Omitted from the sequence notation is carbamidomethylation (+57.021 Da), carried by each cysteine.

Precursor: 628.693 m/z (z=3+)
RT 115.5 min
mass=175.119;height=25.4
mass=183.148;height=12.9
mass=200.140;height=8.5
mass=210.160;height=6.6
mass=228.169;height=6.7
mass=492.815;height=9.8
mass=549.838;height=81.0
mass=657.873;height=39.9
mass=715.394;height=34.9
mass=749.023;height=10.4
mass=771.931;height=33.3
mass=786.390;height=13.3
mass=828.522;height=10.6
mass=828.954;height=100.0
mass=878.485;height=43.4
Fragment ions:
mz,ion
175.119,y1+
210.160,b2-H2O+
228.169,b2+
492.815,y9++
549.838,y10++
657.873,y12++
715.394,y13++
771.931,y14++
786.390,b7+
828.522,y8+
828.954,y15++
878.485,y16++
Peptide call: KVNIDTDNRLAITAAIR (very strong)
Modifications: none
Calculated monoisotopic mass: 1883.0589 Da
Share of listed intensity explained: 93%
Neutral mass: 1883.057 Da

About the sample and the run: Conditions of this sample: organism: Trichodesmium; material: colonies of mixed morphology; setting: open ocean surface, subtropical Atlantic; extract: SDS protein extract, tryptic digest. Digestion was done with trypsin. Instrument of acquisition: Q Exactive HF.